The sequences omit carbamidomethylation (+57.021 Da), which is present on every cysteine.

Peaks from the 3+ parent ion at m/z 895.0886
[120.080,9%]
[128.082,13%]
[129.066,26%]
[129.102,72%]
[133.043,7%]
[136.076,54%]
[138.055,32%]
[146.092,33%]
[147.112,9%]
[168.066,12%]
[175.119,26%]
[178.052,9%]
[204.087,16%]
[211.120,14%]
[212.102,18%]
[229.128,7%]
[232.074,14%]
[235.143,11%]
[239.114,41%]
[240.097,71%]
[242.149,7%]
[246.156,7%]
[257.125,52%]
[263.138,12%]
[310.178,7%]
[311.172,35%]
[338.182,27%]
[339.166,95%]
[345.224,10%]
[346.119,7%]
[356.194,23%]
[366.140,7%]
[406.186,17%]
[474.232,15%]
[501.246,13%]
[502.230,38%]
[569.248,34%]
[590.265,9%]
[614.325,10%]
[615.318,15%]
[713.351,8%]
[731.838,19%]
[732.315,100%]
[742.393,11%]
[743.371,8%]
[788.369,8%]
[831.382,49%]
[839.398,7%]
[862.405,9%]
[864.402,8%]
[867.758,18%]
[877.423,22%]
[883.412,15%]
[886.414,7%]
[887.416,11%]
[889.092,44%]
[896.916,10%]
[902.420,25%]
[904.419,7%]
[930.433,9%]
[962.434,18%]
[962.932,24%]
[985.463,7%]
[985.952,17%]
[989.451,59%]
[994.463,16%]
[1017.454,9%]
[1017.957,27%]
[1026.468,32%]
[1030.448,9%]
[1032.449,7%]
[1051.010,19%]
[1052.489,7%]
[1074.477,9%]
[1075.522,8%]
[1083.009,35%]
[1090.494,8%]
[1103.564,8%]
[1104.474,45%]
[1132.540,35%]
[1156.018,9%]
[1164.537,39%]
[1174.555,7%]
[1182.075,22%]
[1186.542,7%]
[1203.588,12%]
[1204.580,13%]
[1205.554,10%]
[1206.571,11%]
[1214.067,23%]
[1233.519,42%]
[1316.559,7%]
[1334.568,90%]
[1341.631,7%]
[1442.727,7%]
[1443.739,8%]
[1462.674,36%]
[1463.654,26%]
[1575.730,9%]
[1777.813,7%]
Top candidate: QQVYLQM[+15.9949]NSLKTEDSAVYYCAR
Confidence: high, 99%
Modifications: oxidation on M7
Chemical formula: C115H179N31O39S2
Calculated mass: 2682.2418 Da
Precursor mass error: +0.8 ppm
Matched intensity: 71%
Bonds covered: 18 of 21
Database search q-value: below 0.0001
Order taken from the database: M7-S9
Marked peaks:
y5: 732.315
b3-NH3: 339.166
y11: 1334.568
b2-NH3: 240.097
y8: 989.451
imm. Y: 136.076
b2: 257.125
y6: 831.382
y9: 1104.474
precursor-H2O 3+: 889.092
y10: 1233.519
b2-H2O: 239.114
y19 2+: 1164.537
b4-NH3: 502.230
y12: 1462.674
y19-CH4SO 2+: 1132.540
y18 2+: 1083.009
y4: 569.248
y17 2+: 1026.468
b3-H2O: 338.182
y17-NH3 2+: 1017.957
y1: 175.119
y7: 902.420
y16 2+ isotope: 962.932
b3: 356.194
y20 2+: 1214.067
y20-CH4SO 2+: 1182.075
y12 2+: 731.838
y18-CH4SO 2+: 1051.010
y16 2+: 962.434
y3: 406.186
y17-CH4SO 2+: 994.463
b5-NH3: 615.318
internal-CA: 232.074
b4-H2O: 501.246
b10-NH3: 1204.580
b10-H2O: 1203.588
internal-VY: 263.138
b6-H2O: 742.393
internal-VY-CO: 235.143
y20-NH3 2+: 1205.554
b5-H2O: 614.325
y16-CH4SO 2+: 930.433
y17-H2O 2+: 1017.454
y13: 1575.730
y19-NH3 2+: 1156.018
y18-NH3 2+: 1074.477
y13 2+: 788.369
b6-NH3: 743.371
b9-H2O: 1090.494
internal-LQ: 242.149
a2: 229.128
y11-H2O: 1316.559
imm. C(cam): 133.043
y2: 246.156
b14-NH3 2+: 839.398

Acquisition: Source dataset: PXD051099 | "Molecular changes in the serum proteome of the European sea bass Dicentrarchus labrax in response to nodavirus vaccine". Sampled organism(s): Dicentrarchus labrax. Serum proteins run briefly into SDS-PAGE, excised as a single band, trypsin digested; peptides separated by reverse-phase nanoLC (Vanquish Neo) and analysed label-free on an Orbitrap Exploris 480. Sample conditions: material: blood serum. For digestion, trypsin was used. Instrument of acquisition: Orbitrap Exploris 480.